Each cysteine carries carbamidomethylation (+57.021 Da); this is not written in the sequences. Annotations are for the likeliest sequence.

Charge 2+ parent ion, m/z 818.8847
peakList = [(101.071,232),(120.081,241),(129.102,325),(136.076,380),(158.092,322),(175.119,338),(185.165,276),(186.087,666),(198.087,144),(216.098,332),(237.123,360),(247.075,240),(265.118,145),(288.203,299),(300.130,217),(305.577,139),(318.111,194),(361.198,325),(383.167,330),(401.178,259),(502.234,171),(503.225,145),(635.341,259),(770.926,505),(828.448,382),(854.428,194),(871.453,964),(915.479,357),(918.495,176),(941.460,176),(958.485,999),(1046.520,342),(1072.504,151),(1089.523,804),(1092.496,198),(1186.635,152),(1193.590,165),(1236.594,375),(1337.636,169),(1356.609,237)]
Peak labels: y1 +R (175.119), y2 +W (361.198), y6 (871.453), y7 +S (958.485), y8 +M (1089.523), y9 +F (1236.594), y10 +T (1337.636), b2 +NA (186.087), b3 +N (300.130), b4 +T (401.178), y6-NH3 (854.428), y7-NH3 (941.460), y8-NH3 (1072.504), b4-H2O (383.167), a2 (158.092), int(NT-H2O) (198.087), int(NT) (216.098), immonium Q (101.071), immonium F (120.081)
Best candidate: NANTFMSPQQR(+0.98)WR
How sure: 0.80
Measured neutral mass: 1635.755 Da

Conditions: This sample is of Mus musculus origin. Recorded for this sample: treatment: pulsed SILAC heavy lysine diet. Digestion was done with trypsin. Fragmented using HCD.